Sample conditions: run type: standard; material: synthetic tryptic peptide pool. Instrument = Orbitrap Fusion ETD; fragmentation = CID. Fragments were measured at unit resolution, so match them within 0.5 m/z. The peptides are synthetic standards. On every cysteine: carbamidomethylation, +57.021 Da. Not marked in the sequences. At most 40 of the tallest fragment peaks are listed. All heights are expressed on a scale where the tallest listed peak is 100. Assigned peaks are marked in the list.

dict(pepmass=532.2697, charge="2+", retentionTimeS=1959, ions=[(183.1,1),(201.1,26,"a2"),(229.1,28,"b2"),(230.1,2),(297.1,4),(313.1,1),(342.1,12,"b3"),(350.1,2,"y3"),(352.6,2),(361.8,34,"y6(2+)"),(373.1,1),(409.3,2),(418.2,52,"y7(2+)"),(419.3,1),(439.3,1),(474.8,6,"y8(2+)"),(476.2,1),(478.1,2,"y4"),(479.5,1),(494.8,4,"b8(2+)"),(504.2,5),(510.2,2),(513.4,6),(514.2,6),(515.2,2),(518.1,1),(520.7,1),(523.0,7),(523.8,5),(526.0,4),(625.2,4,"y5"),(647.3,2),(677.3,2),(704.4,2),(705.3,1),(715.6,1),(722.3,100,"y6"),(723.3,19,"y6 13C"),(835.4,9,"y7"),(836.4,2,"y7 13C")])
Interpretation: DILPFQHHG [0.99]
PTMs: none | Formula: C49H70N14O13 | Theoretical neutral mass: 1062.5247 Da | Mass error: +0.2 ppm | Explained intensity: 82% | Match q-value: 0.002 | Observed mass: 1062.525 Da | Specificity: one end was not made by the enzyme